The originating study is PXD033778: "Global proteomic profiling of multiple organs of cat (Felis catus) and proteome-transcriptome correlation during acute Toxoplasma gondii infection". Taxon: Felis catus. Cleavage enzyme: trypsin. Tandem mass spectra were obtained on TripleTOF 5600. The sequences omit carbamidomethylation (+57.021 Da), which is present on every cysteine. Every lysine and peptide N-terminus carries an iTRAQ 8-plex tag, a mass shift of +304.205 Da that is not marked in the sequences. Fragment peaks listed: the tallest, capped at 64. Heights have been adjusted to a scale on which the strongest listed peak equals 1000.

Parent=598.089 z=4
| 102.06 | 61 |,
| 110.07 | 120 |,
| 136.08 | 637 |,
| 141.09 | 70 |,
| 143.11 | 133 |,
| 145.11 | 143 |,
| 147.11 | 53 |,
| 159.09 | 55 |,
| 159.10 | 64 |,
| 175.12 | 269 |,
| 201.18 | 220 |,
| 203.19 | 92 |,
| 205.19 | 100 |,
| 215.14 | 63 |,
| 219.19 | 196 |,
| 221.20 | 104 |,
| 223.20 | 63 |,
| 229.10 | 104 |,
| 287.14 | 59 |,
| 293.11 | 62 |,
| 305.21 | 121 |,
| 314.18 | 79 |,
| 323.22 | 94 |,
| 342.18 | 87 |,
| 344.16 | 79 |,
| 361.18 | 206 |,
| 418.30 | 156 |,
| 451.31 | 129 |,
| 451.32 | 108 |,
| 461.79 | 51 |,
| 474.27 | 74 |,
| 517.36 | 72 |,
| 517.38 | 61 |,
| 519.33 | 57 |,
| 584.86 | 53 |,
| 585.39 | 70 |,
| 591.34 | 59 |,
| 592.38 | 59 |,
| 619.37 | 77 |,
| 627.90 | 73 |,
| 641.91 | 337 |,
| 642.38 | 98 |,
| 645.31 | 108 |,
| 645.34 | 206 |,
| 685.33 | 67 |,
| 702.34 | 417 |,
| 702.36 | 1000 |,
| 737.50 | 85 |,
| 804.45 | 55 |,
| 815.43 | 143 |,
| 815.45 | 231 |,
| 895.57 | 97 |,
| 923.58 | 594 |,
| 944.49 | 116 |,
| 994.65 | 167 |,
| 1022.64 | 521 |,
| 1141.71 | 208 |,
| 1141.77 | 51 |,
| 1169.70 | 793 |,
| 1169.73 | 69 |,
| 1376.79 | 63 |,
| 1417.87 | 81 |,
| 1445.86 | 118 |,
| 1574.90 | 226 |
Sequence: KGEVFLYEIGGNIGER
Match probability: 99%
Modifications: only the fixed ones
Formula: C94[13C]14H173N27[15N]2O31
Calculated mass: 2388.3263 Da
Backbone bonds with an ion: 12 of 15
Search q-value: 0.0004
Protein match: Rho GTPase activating protein 18 (ARHGAP18, A0ABI7X1V1)
Annotated peaks:
| 102.06 | 61 | imm. E,
| 110.07 | 120 | ?,
| 136.08 | 637 | imm. Y,
| 141.09 | 70 | ?,
| 143.11 | 133 | ?,
| 145.11 | 143 | ?,
| 147.11 | 53 | ?,
| 159.09 | 55 | ?,
| 159.10 | 64 | ?,
| 175.12 | 269 | y1,
| 201.18 | 220 | ?,
| 203.19 | 92 | ?,
| 205.19 | 100 | ?,
| 215.14 | 63 | ?,
| 219.19 | 196 | ?,
| 221.20 | 104 | ?,
| 223.20 | 63 | ?,
| 229.10 | 104 | GGN internal,
| 287.14 | 59 | y2-NH3,
| 293.11 | 62 | YE internal,
| 305.21 | 121 | ?,
| 314.18 | 79 | ?,
| 323.22 | 94 | ?,
| 342.18 | 87 | IGGN internal,
| 344.16 | 79 | y3-NH3,
| 361.18 | 206 | y3,
| 418.30 | 156 | ?,
| 451.31 | 129 | ?,
| 451.32 | 108 | ?,
| 461.79 | 51 | ?,
| 474.27 | 74 | y4,
| 517.36 | 72 | ?,
| 517.38 | 61 | ?,
| 519.33 | 57 | ?,
| 584.86 | 53 | ?,
| 585.39 | 70 | ?,
| 591.34 | 59 | ?,
| 592.38 | 59 | ?,
| 619.37 | 77 | ?,
| 627.90 | 73 | ?,
| 641.91 | 337 | b6^2,
| 642.38 | 98 | ?,
| 645.31 | 108 | ?,
| 645.34 | 206 | y6,
| 685.33 | 67 | y7-NH3,
| 702.34 | 417 | ?,
| 702.36 | 1000 | y7,
| 737.50 | 85 | b1,
| 804.45 | 55 | ?,
| 815.43 | 143 | ?,
| 815.45 | 231 | y8,
| 895.57 | 97 | a3,
| 923.58 | 594 | b3,
| 944.49 | 116 | y9,
| 994.65 | 167 | a4,
| 1022.64 | 521 | b4,
| 1141.71 | 208 | ?,
| 1141.77 | 51 | ?,
| 1169.70 | 793 | b5,
| 1169.73 | 69 | ?,
| 1376.79 | 63 | ?,
| 1417.87 | 81 | a7,
| 1445.86 | 118 | b7,
| 1574.90 | 226 | b8